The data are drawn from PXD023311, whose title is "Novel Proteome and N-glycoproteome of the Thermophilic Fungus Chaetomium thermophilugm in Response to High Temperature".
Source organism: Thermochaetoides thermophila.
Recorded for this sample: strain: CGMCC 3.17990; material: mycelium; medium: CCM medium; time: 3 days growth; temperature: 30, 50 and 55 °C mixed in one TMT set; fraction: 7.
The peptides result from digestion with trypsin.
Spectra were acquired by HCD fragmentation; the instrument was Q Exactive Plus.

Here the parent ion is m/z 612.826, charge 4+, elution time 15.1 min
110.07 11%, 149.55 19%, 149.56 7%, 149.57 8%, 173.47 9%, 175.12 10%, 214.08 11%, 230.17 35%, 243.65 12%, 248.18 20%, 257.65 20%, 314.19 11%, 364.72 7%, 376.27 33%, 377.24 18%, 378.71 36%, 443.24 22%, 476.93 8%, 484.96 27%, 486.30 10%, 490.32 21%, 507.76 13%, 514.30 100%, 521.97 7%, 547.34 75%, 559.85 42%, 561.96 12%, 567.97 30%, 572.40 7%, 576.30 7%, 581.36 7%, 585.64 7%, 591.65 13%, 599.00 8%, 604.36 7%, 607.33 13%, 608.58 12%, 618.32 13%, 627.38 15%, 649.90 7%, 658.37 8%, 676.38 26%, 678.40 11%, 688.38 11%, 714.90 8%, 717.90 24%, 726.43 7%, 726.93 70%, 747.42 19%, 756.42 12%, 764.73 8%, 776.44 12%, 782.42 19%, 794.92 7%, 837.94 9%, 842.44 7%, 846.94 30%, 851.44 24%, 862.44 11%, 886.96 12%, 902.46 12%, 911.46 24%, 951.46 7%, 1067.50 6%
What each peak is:
514.30 → b2
547.34 → y3
378.71 → b4++
230.17 → whole tag
376.27 → y1
567.97 → b11+++
846.94 → y12++
676.38 → y4
851.44 → b11++
717.90 → y10++
911.46 → y13++
443.24 → b5++
490.32 → y2
257.65 → b2++
782.42 → y11++
747.42 → y5
377.24 → b1
627.38 → b3
507.76 → b6++
591.65 → b12+++
902.46 → y13-H2O++
886.96 → b12++
608.58 → prec-NH3++++
756.42 → b4
862.44 → y6
314.19 → b3++
110.07 → immonium H
486.30 → a2
837.94 → y12-H2O++
658.37 → y4-H2O
476.93 → b8+++
714.90 → b8++
842.44 → b11-H2O++
Putative peptide: (tmt)-FHIEEEGK(tmt)GTDAEGNK(tmt)
Estimated confidence: secure
Runners-up: n/a
Modified residues: a TMT 6/10/11-plex tag on the N-terminus, a TMT 6/10/11-plex tag on K8 and a TMT 6/10/11-plex tag on K16
Calculated mass: 2447.2901 Da
Share of listed intensity explained: 64%
Bonds covered: 13 of 15
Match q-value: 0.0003
Protein match: Phosphoglycerate kinase (CTHT_0037370, G0S7X8)
Position in protein: 124-139
Organism: Chaetomium thermophilum